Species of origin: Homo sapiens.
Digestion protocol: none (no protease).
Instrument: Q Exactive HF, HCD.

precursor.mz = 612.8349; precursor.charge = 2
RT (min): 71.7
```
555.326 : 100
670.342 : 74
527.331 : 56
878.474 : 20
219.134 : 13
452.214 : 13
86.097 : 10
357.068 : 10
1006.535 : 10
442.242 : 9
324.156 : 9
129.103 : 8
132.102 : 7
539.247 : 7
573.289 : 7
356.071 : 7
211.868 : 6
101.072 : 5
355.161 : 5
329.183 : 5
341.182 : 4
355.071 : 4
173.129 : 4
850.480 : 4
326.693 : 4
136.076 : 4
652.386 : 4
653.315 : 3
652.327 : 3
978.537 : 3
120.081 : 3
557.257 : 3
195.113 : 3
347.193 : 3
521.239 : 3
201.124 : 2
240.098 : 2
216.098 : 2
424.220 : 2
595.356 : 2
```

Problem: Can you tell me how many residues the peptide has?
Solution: It contains 11 residues.

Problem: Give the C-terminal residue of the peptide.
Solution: Leucine or isoleucine, written L/I.

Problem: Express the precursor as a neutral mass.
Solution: 1223.655 Da [(m/z − 1.00728) × 2].

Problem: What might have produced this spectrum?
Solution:
  REVGIPPEQSL, probability 99%

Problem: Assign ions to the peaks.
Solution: 86.097 (immonium L/I), 101.072 (immonium Q), 132.102 (y1), 195.113 (int. PP), 201.124 (y2-H2O), 216.098 (int. QS), 219.134 (y2), 324.156 (int. PPE), 326.693 (b6²⁺), 329.183 (y3-H2O), 347.193 (y3), 355.161 (int. PEQ), 442.242 (b4), 452.214 (int. PPEQ), 527.331 (a5), 539.247 (int. PPEQS), 555.326 (b5), 573.289 (y5), 652.327 (y6-H2O), 652.386 (b6), 653.315 (y6-NH3), 670.342 (y6), 850.480 (a8), 878.474 (b8), 978.537 (a9), 1006.535 (b9)

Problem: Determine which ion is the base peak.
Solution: m/z 555.326 is due to b5, that is, the first 5 residues (REVGI), charge 1+.

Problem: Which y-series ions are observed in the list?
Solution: y1, y2, y3, y5 and y6.

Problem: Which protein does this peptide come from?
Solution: Actin-related protein 3C (ACTR3C, Q9C0K3), residues 82 to 92; it is shared, with other genes numbering 2.